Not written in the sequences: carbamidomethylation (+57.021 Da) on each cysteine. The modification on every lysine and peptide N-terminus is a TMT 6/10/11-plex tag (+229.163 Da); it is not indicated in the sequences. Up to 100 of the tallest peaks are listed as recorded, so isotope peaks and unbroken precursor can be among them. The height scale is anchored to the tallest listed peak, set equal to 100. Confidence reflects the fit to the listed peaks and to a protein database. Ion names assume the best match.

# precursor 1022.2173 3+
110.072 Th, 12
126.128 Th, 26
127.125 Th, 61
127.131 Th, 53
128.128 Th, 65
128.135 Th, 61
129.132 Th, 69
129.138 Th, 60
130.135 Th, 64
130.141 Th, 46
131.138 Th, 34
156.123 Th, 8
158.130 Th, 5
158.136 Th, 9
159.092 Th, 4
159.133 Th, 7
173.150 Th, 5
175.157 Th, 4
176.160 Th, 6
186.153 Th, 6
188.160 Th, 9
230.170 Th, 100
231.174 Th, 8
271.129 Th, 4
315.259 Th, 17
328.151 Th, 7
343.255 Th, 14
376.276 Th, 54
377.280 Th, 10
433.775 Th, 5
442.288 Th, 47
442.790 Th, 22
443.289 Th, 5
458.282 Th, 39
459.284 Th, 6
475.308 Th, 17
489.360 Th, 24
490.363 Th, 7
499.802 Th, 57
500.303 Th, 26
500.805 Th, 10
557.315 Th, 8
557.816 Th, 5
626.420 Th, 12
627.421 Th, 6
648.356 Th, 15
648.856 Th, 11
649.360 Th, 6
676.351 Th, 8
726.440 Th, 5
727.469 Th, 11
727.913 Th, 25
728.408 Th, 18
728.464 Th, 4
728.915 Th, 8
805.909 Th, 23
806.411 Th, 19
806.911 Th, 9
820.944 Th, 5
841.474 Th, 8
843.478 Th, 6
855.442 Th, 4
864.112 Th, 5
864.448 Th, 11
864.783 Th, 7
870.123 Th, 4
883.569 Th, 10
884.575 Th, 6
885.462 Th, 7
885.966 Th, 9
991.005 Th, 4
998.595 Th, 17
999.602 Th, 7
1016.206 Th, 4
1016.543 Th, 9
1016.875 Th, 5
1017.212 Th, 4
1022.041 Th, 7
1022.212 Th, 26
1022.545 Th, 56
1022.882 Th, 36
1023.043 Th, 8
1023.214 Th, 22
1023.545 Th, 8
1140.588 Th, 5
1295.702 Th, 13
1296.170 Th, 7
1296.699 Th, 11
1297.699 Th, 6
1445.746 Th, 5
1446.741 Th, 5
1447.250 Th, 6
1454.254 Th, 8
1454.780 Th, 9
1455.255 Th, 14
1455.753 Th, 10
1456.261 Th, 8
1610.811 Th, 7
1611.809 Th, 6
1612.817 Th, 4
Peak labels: 376.276 is y1+ +K, 489.360 is y2+ +I, 626.420 is y3+ +H, 727.469 is y4+ +T, 883.569 is y5+ +R, 442.288 is y5++, 998.595 is y6+ +D, 499.802 is y6++, 557.315 is y7++ +D, 727.913 is y10++ +VLE, 820.944 is y12++ +AD, 885.462 is y13++ +E, 343.255 is b1+ +I, 458.282 is b2+ +D, 676.351 is b3+ +W(diox), 1295.702 is b6+ +FKD, 648.356 is b6++, 1610.811 is b9+ +EAD, 805.909 is b9++, 855.442 is b10++ +V, 433.775 is y5-NH3++, 315.259 is a1+, 1016.206 is prec-H2O+++, 1022.212 is prec+++, 110.072 is imm. H, 159.092 is imm. W, 230.170 is intact tag, 126.128 is reporter ion, 127.125 is reporter ion, 127.131 is reporter ion, 128.128 is reporter ion, 128.135 is reporter ion, 129.132 is reporter ion, 129.138 is reporter ion, 130.135 is reporter ion, 130.141 is reporter ion, 131.138 is reporter ion, 231.174 is intact tag 13C, 377.280 is y1+ 13C, 442.790 is y5++ 13C, 443.289 is y5++ 13C2, 459.284 is b2+ 13C, 490.363 is y2+ 13C, 500.303 is y6++ 13C, 500.805 is y6++ 13C2, 557.816 is y7++ 13C, 627.421 is y3+ 13C, 648.856 is b6++ 13C, 649.360 is b6++ 13C2, 728.408 is y10++ 13C, 728.915 is y10++ 13C2, 806.411 is b9++ 13C, 806.911 is b9++ 13C2, 884.575 is y5+ 13C, 885.966 is y13++ 13C, 999.602 is y6+ 13C, 1016.543 is prec-H2O+++ 13C, 1016.875 is prec-H2O+++ 13C2, 1017.212 is prec-H2O+++ 13C3, 1022.545 is prec+++ 13C, 1022.882 is prec+++ 13C2, 1023.214 is prec+++ 13C3, 1296.699 is b6+ 13C, 1297.699 is b6+ 13C2, 1611.809 is b9+ 13C, 1612.817 is b9+ 13C2
Candidate: IDW(diox)FKDEADVLEDDRTHIK
P(correct): 90%
Modifications: dioxidation on W3 | Molecular formula: C128[13C]12H217N30[15N]3O43 | Backbone bonds with an ion: 14 of 18 | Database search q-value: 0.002 | Taxon: Mus musculus | Observed mass: 3063.630 Da | Order not shown by the fragments: F4-D6, A8-D9, L11-E12

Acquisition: Source species: Mus musculus. Sample conditions: strain: C57BL/6 background; material: tibialis anterior muscle; health: mixed: healthy and Duchenne muscular dystrophy models; time: 16 weeks of age; multiplexed genotypes: wild type, mdx, mdx52 (3 mice each); fraction: IEF fraction 40. Protein cleavage by trypsin. The mass spectrometer used was Q Exactive, with HCD as the fragmentation method.